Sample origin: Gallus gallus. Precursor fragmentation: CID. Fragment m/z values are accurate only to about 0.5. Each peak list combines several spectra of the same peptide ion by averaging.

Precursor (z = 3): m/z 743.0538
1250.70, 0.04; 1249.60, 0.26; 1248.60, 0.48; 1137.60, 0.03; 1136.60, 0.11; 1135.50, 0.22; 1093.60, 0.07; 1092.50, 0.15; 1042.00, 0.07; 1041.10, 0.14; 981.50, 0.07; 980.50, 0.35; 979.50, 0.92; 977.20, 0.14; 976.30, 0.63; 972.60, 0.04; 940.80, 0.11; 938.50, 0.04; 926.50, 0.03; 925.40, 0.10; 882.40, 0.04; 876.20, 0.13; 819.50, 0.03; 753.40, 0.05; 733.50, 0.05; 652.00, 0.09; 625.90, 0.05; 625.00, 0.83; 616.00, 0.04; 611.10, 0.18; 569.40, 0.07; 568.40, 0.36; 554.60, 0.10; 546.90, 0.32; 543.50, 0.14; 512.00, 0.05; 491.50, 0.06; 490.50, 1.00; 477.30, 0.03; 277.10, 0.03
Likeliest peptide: LYAEERYPILPEYLQCVK, high
Mods: none
Formula: C104H159N23O29S
Cleavages seen: 10 of 17
Protein's organism: Gallus gallus
Peak annotations:
1250.70, 0.04 <none>; 1249.60, 0.26 <b10 13C>; 1248.60, 0.48 <b10>; 1137.60, 0.03 <none>; 1136.60, 0.11 <b9 13C>; 1135.50, 0.22 <b9>; 1093.60, 0.07 <y9 13C>; 1092.50, 0.15 <y9>; 1042.00, 0.07 <none>; 1041.10, 0.14 <b17++>; 981.50, 0.07 <none>; 980.50, 0.35 <y8 13C>; 979.50, 0.92 <y8>; 977.20, 0.14 <none>; 976.30, 0.63 <y16++>; 972.60, 0.04 <none>; 940.80, 0.11 <y15++>; 938.50, 0.04 <none>; 926.50, 0.03 <b7 13C>; 925.40, 0.10 <b7>; 882.40, 0.04 <y7>; 876.20, 0.13 <y14++ or b14++>; 819.50, 0.03 <b13++>; 753.40, 0.05 <y6>; 733.50, 0.05 <y12++>; 652.00, 0.09 <y11++>; 625.90, 0.05 <none>; 625.00, 0.83 <b10++>; 616.00, 0.04 <b10-H2O++>; 611.10, 0.18 <none>; 569.40, 0.07 <none>; 568.40, 0.36 <b9++>; 554.60, 0.10 <none>; 546.90, 0.32 <y9++>; 543.50, 0.14 <none>; 512.00, 0.05 <none>; 491.50, 0.06 <none>; 490.50, 1.00 <y8++>; 477.30, 0.03 <none>; 277.10, 0.03 <b2>